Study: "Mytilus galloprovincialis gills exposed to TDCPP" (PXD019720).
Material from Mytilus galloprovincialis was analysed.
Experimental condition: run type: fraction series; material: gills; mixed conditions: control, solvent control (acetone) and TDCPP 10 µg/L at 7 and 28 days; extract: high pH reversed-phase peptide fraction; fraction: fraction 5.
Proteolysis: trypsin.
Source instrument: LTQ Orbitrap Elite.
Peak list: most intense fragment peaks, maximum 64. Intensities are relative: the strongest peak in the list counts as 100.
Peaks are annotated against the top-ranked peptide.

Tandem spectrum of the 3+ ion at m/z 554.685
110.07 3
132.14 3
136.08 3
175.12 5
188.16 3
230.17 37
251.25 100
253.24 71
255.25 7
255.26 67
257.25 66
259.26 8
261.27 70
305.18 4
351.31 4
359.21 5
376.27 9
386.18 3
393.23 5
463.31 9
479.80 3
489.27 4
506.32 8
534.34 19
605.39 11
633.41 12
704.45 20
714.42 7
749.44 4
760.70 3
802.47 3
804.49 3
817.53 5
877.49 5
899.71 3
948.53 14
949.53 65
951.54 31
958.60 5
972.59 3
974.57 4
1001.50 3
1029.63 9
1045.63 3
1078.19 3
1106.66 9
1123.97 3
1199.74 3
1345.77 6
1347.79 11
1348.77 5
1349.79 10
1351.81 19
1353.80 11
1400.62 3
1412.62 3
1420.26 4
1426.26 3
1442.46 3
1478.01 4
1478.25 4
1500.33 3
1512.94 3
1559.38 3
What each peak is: {"376.27": "y1", "463.31": "y2", "534.34": "y3", "633.41": "y4", "704.45": "y5", "817.53": "y6", "359.21": "b1", "958.60": "b4", "479.80": "b4^2+", "1029.63": "b5", "1199.74": "b7", "506.32": "b5-H2O^2+", "230.17": "tag ion"}
Best match: (tmt)-EK(tmt)ELAVASK(tmt) - fairly confident
Theoretical neutral mass: 1661.0332 Da | Share of listed intensity explained: 17% | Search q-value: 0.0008 | Source protein: Dynein heavy chain, axonemal (MGAL_10B085544, A0A8B6FT09) | Location: 3237-3245 | Taxon: Mytilus galloprovincialis | Order taken from the database: K2-E3